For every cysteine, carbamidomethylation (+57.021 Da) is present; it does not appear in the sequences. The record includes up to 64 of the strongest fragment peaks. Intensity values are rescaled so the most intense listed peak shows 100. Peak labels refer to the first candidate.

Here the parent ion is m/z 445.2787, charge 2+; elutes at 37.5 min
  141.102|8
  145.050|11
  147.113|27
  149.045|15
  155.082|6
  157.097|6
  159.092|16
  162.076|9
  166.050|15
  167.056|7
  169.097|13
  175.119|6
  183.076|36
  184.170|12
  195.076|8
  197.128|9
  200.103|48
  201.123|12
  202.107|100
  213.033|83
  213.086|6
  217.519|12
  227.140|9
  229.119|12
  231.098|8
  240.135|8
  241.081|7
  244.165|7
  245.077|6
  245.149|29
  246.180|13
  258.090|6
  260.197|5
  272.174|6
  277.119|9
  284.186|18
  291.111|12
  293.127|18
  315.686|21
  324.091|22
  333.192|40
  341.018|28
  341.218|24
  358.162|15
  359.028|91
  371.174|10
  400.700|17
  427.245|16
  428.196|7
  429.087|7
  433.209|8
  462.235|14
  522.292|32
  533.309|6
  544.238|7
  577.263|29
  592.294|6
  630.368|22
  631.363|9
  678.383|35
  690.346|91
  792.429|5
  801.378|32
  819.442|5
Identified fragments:
y1 147.113
y2 244.165
y3 341.218
b2 169.097
b3 240.135
y2-NH3 227.140
a2 141.102
Proposed sequence: PAAPLVPPK
Estimated probability: 40%
Competing matches: something unlisted (confidence 60%)
Precursor neutral mass: 888.543 Da

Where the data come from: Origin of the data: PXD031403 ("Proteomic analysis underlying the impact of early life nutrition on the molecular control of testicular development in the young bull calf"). Species: Bos taurus. Recorded for this sample: material: testes parenchyma. For digestion, trypsin was used. MS instrument: Q Exactive | fragmentation: HCD.